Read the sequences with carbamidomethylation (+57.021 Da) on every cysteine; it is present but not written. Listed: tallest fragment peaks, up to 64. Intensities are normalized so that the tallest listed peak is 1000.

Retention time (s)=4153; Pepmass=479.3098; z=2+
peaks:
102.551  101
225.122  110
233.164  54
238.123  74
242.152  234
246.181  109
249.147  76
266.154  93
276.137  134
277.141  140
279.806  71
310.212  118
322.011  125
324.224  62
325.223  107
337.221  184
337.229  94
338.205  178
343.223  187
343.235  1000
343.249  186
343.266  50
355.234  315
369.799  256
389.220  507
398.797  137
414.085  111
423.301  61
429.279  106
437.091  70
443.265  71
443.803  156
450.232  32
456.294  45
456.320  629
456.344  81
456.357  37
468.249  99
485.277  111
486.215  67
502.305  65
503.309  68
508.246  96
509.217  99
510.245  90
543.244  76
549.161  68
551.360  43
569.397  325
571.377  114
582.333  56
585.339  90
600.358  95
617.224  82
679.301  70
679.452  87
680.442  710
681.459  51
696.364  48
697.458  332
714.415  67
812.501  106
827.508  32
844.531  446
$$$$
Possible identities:
* IFQLLPVK	0.99
Modified residues: none; Elemental formula: C48H80N10O10; Calculated mass: 956.6059 Da; Cleavages seen: 6 of 7; Precursor neutral mass: 956.605 Da
Peaks accounted for: y3 at 343.235 | y6-NH3 at 680.442 | y4 at 456.320 | b3 at 389.220 | y7 at 844.531 | y6 at 697.458 | y5 at 569.397 | internal QLL at 355.234 | internal QL at 242.152 | internal FQ at 276.137 | internal LPV at 310.212 | b4-NH3 at 485.277 | y2 at 246.181 | y3-H2O at 325.223 | b4 at 502.305 | internal LLPV at 423.301 | a2 at 233.164 | y7-NH3 at 827.508

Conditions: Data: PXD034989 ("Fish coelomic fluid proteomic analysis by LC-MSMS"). Digestion of the proteins employed trypsin. MS used: timsTOF Pro.